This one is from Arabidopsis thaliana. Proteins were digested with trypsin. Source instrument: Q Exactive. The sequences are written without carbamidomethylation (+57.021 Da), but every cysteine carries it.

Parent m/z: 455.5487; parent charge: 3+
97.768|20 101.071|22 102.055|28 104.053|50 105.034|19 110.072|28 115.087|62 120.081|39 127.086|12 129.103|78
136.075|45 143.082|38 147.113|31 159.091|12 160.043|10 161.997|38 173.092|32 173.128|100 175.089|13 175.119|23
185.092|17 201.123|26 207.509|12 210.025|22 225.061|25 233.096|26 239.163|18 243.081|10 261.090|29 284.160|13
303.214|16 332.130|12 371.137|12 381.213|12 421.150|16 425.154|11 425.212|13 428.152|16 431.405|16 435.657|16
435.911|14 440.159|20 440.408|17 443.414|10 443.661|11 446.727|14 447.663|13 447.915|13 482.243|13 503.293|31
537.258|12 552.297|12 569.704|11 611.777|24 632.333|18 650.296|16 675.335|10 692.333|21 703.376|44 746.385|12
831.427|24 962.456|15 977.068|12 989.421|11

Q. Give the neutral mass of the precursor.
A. The expression (m/z − 1.00728) × 3 evaluates to 1363.624 Da.

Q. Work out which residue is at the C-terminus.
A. The residue is lysine (K).

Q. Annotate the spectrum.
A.
| m/z | ion |
|---|---|
| 147.113 | y1 +K |
| 303.214 | y2 +R |
| 503.293 | y4 +AE |
| 632.333 | y5 +E |
| 703.376 | y6 +A |
| 831.427 | y7 +Q |
| 962.456 | y8 +M |
| 611.777 | y10++ +ME |
| 143.082 | b2 +AA |
| 129.103 | y1-H2O |
| 537.258 | y9-H2O++ |
| 115.087 | a2 |
| 332.130 | int(AME) |
| 101.071 | imm. Q |
| 102.055 | imm. E |
| 104.053 | imm. M |

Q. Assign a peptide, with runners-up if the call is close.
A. AAMEMQAEAERK 0.99

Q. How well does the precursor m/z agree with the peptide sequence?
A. The deviation from the calculated m/z of 455.5481 is +1.4 ppm.

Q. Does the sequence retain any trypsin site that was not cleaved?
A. Yes; the enzyme missed 1, after R11.